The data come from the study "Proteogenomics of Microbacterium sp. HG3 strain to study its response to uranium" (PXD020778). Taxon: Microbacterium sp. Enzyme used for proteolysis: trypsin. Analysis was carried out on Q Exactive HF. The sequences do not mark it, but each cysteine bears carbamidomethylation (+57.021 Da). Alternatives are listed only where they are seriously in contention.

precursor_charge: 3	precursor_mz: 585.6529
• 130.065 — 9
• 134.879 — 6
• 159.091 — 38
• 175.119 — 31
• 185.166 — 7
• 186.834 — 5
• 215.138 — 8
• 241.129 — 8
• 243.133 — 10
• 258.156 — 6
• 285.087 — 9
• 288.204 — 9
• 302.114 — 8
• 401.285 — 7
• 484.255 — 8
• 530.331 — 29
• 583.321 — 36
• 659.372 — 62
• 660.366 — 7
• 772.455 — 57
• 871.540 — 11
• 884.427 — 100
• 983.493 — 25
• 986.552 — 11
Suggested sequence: TRPEVWDVLEEIIR [very high]
Mods: none
Share of listed intensity explained: 89%
Neutral mass: 1753.937 Da
What each peak is: y1 at 175.119, y2 at 288.204, y3 at 401.285, y4 at 530.331, y5 at 659.372, y6 at 772.455, y8 at 986.552, b2 at 258.156, b4 at 484.255, b5 at 583.321, b7 at 884.427, b8 at 983.493, b2-NH3 at 241.129, int(LE-CO) at 215.138, int(LE) at 243.133, int(WD) at 302.114, immonium W at 159.091